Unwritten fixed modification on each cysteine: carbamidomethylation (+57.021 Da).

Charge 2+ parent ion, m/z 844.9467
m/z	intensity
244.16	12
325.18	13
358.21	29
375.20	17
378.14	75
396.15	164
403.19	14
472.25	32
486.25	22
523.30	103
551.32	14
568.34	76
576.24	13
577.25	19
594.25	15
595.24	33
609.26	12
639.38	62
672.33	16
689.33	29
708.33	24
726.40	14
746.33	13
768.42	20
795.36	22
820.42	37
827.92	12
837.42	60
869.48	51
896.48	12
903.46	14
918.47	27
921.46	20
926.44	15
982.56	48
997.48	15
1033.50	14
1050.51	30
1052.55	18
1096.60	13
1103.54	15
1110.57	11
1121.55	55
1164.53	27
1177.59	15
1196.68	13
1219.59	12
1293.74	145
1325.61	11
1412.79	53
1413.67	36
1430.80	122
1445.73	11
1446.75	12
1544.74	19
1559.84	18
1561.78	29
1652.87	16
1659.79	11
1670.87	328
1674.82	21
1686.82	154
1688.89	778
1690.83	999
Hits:
#1 EEHPTLLTEAPLNPK, 99%
Mods: none | Chemical formula: C75H121N19O25 | Monoisotopic mass: 1687.8781 Da | Mass error: +0.4 ppm | Cleavages seen: 12 of 14 | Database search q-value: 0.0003 | Peptide ends: one end was not made by the enzyme | Order not fixed by the main ion series: P11-L12, P14-K15
Assigned peaks:
244.16	12	y2
325.18	13	unknown
358.21	29	y3
375.20	17	unknown
378.14	75	b3-H2O
396.15	164	b3
403.19	14	unknown
472.25	32	unknown
486.25	22	unknown
523.30	103	unknown
551.32	14	y5-NH3
568.34	76	y5
576.24	13	b5-H2O
577.25	19	unknown
594.25	15	b5
595.24	33	unknown
609.26	12	unknown
639.38	62	y6
672.33	16	unknown
689.33	29	b6-H2O
708.33	24	unknown
726.40	14	unknown
746.33	13	unknown
768.42	20	y7
795.36	22	unknown
820.42	37	b7
827.92	12	unknown
837.42	60	unknown
869.48	51	y8
896.48	12	unknown
903.46	14	b8-H2O
918.47	27	unknown
921.46	20	b8
926.44	15	unknown
982.56	48	y9
997.48	15	unknown
1033.50	14	unknown
1050.51	30	b9
1052.55	18	unknown
1096.60	13	unknown
1103.54	15	b10-H2O
1110.57	11	unknown
1121.55	55	b10
1164.53	27	unknown
1177.59	15	unknown
1196.68	13	y11
1219.59	12	unknown
1293.74	145	y12
1325.61	11	unknown
1412.79	53	y13-H2O
1413.67	36	unknown
1430.80	122	y13
1445.73	11	b13
1446.75	12	unknown
1544.74	19	unknown
1559.84	18	y14
1561.78	29	unknown
1652.87	16	unknown
1659.79	11	unknown
1670.87	328	unknown
1674.82	21	unknown
1686.82	154	unknown
1688.89	778	parent
1690.83	999	unknown

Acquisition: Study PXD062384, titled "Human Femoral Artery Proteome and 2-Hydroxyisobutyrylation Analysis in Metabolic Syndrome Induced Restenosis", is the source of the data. Material from Homo sapiens was analysed. Proteins were digested with trypsin. The measurements were made on timsTOF Pro. Note that fragments of known charge are reported as if singly charged.